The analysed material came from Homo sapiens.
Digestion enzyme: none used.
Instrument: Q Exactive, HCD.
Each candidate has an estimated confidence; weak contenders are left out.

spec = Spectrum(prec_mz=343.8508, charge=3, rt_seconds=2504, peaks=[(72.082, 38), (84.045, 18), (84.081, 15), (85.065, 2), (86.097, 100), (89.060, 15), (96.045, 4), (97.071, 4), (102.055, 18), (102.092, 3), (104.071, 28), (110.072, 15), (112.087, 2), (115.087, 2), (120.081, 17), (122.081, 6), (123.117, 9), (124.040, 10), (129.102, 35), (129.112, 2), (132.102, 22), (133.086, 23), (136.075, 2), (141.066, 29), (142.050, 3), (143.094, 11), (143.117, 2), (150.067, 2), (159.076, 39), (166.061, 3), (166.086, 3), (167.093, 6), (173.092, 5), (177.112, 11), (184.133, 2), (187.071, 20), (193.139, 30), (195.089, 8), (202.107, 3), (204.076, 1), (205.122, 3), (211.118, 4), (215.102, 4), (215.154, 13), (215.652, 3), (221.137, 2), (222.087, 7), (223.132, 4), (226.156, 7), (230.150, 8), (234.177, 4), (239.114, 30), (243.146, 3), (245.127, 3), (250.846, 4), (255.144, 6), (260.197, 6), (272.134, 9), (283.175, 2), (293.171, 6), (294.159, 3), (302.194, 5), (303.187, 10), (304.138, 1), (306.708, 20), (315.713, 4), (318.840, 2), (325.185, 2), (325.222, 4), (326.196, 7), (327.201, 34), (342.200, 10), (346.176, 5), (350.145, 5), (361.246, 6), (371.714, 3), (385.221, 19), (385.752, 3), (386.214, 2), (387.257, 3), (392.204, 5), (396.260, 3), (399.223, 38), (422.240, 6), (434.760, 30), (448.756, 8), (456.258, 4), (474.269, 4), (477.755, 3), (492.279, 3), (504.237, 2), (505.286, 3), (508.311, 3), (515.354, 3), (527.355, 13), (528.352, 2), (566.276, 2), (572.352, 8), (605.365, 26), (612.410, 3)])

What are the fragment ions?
[(132.102, "y1 +L"), (260.197, "y2 +K"), (361.246, "y3 +T"), (508.311, "y4 +F"), (605.365, "y5 +P"), (303.187, "y5^2"), (371.714, "y6^2 +H"), (422.240, "y7^2 +T"), (187.071, "b2 +GE"), (477.755, "y8-H2O^2"), (159.076, "a2"), (346.176, "int. PFT"), (474.269, "int. PFTK"), (84.045, "immonium E-H2O"), (84.081, "immonium K-NH3"), (86.097, "immonium L/I"), (102.055, "immonium E"), (110.072, "immonium H"), (120.081, "immonium F")]

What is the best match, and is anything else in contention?
GETHPFTKL
Certainty: very strong, 99%
Not ruled out: none in contention